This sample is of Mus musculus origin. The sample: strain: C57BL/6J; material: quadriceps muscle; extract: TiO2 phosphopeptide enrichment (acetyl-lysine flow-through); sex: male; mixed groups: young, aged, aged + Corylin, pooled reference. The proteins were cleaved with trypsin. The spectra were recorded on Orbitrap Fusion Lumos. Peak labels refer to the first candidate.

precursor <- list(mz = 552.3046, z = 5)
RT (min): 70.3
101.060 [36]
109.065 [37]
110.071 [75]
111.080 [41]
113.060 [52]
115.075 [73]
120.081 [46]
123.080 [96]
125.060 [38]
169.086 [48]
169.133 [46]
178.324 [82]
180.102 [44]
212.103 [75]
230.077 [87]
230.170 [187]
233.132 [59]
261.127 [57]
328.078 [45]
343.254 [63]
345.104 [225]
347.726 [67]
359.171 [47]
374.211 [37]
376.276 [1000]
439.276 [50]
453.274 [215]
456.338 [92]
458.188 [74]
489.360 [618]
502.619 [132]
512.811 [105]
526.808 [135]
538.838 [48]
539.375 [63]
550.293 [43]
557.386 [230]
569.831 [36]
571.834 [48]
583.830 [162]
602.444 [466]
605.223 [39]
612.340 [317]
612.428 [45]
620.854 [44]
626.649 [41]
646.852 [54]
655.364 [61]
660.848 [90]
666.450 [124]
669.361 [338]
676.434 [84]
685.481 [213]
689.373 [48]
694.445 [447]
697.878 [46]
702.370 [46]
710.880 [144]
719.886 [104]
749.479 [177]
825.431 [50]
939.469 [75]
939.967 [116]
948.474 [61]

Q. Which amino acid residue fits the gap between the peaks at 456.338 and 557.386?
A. Difference 101.048, in line with threonine (T) (residue mass 101.048).

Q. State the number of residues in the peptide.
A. Length: 20 residues.

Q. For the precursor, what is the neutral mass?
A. With 1.00728 as the proton mass, (m/z − 1.00728) × 5 = 2756.487 Da.

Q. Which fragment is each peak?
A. 376.28 y1 +K(+229.16) | 489.36 y2 +I | 602.44 y3 +L | 749.48 y4 +M(+15.99) | 343.25 b1 +(+229.16)-I | 456.34 b2 +I | 557.39 b3 +T | 694.45 b4 +H | 347.73 b4++ | 453.27 b6++ +PN | 526.81 b7++ +F | 583.83 b8++ +N | 612.34 b9++ +G | 669.36 b10++ +N | 719.89 b11++ +T | 948.47 b15++ | 685.48 y4-CH4SO | 539.38 b3-H2O | 676.43 b4-H2O | 660.85 b10-NH3++ | 710.88 b11-H2O++ | 825.43 b13-NH3++ | 939.47 b15-H2O++ | 939.97 b15-NH3++ | 666.45 a4 | 212.10 internal-PN | 230.08 internal-DN | 233.13 internal-IM(+15.99)-CO | 261.13 internal-IM(+15.99) | 345.10 internal-DND | 359.17 internal-PNF | 374.21 internal-IM(+15.99)L | 458.19 internal-LDND | 110.07 imm. H | 120.08 imm. F | 230.17 cleaved tag

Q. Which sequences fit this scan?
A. (+229.16)-IITHPNFNGNTLDNDIM(+15.99)LIK(+229.16)
Reliability: 0.99
Not ruled out: nothing close

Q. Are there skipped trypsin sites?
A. Missed cleavages: none.

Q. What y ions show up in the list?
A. y1, y2, y3 and y4.

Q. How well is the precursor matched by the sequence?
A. Calculated m/z 552.3060 implies an error of -2.6 ppm.